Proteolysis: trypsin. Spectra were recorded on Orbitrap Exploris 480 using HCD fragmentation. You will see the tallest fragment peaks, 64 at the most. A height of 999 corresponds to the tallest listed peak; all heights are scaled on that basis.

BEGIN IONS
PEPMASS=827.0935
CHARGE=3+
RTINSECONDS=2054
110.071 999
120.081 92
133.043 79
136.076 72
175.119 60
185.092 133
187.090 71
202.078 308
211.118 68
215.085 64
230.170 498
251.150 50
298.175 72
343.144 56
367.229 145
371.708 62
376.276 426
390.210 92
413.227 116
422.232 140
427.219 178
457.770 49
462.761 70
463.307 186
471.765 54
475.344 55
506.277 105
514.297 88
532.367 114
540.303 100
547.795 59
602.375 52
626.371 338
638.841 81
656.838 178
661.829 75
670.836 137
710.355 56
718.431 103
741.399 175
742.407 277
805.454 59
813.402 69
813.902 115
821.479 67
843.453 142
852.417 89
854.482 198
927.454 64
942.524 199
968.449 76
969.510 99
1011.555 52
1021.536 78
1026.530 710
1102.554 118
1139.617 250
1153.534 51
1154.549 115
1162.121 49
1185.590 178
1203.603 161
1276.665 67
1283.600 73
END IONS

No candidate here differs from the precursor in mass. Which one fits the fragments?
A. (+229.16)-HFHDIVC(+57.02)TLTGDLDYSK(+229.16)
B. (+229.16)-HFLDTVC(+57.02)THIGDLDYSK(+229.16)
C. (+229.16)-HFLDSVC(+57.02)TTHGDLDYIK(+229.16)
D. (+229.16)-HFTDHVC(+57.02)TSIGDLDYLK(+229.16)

(+229.16)-HFLDTVC(+57.02)THIGDLDYSK(+229.16), candidate B. b and y ions that find a matching peak: 11 for A, 23 for B, 5 for C and 3 for D.

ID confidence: 0.99
Peak labels: 376.276 -> y1 +K(+229.16), 463.307 -> y2 +S, 626.371 -> y3 +Y, 741.399 -> y4 +D, 854.482 -> y5 +L, 969.510 -> y6 +D, 1026.530 -> y7 +G, 1139.617 -> y8 +I, 1276.665 -> y9 +H, 638.841 -> y9^2, 367.229 -> b1 +(+229.16)-H, 514.297 -> b2 +F, 742.407 -> b4 +LD, 371.708 -> b4^2, 843.453 -> b5 +T, 422.232 -> b5^2, 942.524 -> b6 +V, 471.765 -> b6^2, 1102.554 -> b7 +C(+57.02), 1203.603 -> b8 +T, 670.836 -> b9^2 +H, 813.402 -> b12^2 +IGD, 927.454 -> b14^2 +LD, 413.227 -> b5-H2O^2, 462.761 -> b6-H2O^2, 1185.590 -> b8-H2O, 661.829 -> b9-H2O^2, 251.150 -> internal HI, 110.071 -> Imm-H, 120.081 -> Imm-F, 133.043 -> Imm-C(cam), 136.076 -> Imm-Y, 230.170 -> cleaved tag, 813.902 -> b12^2+i